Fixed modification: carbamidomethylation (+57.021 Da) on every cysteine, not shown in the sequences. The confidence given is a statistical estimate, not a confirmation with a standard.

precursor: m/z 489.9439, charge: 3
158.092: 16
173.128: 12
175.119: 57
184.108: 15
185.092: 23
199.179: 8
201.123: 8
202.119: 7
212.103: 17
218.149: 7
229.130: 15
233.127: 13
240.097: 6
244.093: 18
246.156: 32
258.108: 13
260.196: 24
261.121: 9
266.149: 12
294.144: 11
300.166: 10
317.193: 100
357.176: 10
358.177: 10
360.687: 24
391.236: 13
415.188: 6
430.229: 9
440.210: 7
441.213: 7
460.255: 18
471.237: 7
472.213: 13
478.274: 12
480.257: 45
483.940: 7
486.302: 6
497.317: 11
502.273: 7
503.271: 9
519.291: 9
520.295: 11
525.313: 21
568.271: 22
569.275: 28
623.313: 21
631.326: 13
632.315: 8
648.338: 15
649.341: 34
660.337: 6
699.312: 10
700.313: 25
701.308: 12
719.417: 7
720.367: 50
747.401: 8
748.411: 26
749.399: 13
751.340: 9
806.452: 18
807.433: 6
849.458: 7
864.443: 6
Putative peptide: RLPSAHSQIVGFR
Certainty: high, 90%
Modifications: none | Formula: C65H106N22O17 | Theoretical neutral mass: 1466.8106 Da | Precursor mass error: -0.5 ppm | Matched intensity: 16% | Bond coverage: 5 of 12 | Protein: ADP-L-glycero-D-manno-heptose-6-epimerase (hldD, Q1LQG2) | Location: 153-165 | Protein's organism: Cupriavidus metallidurans | Observed mass: 1466.810 Da
Fragment annotation:
| m/z | ion |
|---|---|
| 158.092 | y1-NH3+ |
| 175.119 | y1+ |
| 430.229 | b8-H2O++ |
| 478.274 | y4+ |
| 483.940 | prec-H2O+++ |
| 497.317 | a5+ |
| 525.313 | b5+ |
| 719.417 | y6+ |
| 749.399 | b7+ |
| 806.452 | y7+ |
Likely also present: QTVEQMLK (2+), giving y2+ 260.196, y3+ 391.236, y4+ 519.291, y5+ 648.338, y6+ 747.401

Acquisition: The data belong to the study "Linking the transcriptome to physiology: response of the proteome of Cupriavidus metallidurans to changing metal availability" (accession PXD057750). organism=Cupriavidus metallidurans CH34. The sample: medium: Tris-buffered mineral salt medium with sodium gluconate. The enzyme used for digestion was trypsin. Fragment spectra were generated by HCD and measured on Orbitrap Exploris 480.